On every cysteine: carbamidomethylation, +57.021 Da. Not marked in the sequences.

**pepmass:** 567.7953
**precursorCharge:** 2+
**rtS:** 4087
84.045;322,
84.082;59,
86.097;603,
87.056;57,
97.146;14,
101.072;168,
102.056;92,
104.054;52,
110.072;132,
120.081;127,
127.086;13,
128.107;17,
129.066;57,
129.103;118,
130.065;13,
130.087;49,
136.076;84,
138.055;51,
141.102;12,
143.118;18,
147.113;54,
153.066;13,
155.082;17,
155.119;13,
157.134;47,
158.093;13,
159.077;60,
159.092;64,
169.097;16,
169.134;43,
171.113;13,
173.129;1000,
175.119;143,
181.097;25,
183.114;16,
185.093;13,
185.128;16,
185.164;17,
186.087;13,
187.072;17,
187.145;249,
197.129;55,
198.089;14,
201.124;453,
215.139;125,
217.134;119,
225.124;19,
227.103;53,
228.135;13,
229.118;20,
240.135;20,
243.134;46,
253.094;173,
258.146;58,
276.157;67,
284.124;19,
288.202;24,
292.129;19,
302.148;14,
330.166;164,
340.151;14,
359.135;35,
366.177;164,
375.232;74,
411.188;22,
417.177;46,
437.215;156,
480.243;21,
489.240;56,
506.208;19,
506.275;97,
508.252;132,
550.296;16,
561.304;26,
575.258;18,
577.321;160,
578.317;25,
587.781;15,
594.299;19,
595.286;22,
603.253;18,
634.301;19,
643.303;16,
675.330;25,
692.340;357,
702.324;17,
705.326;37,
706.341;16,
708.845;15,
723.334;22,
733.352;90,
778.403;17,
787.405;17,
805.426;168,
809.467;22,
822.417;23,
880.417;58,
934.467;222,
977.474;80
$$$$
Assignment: SIELDAMSLR
ID confidence: 99%
Theoretical neutral mass: 1133.5751 Da
Precursor error: +0.9 ppm
Explained intensity: 53%
Bond coverage: 7 of 9
Precursor neutral mass: 1133.576 Da
Stretches of unproven order: S1-I2, D5-A6
Fragment assignments:
  84.045 E-H2O immonium
  86.097 L/I immonium
  102.056 E immonium
  104.054 M immonium
  158.093 y1-NH3
  159.077 DA-CO internal
  173.129 a2
  175.119 y1
  183.114 b2-H2O
  187.072 DA internal
  201.124 b2
  215.139 IE-CO internal
  225.124 IE-H2O internal
  229.118 LD internal
  243.134 IE internal
  288.202 y2
  330.166 b3
  375.232 y3
  506.275 y4
  692.340 y6
  805.426 y7
  934.467 y8
Probably co-isolated: DHLAASQPFGDWVEK (3+), giving y1 147.113, b2 253.094, y2 276.157, b3 366.177, b4 437.215, b5 508.252, y4 561.304, b6 595.286, y6 733.352, y7 880.417, y8 977.474

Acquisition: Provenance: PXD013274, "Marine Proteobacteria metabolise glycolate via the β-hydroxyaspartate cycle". The biological source of the sample is Paracoccus denitrificans PD1222. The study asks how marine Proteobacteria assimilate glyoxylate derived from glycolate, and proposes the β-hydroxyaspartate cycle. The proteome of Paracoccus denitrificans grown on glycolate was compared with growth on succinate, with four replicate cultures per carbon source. Recorded for this sample: strain: PD1222; material: cells; time: mid-exponential phase; extract: SDS lysate, tryptic peptides (SP3). Protease: trypsin. The mass spectrometer was Q Exactive.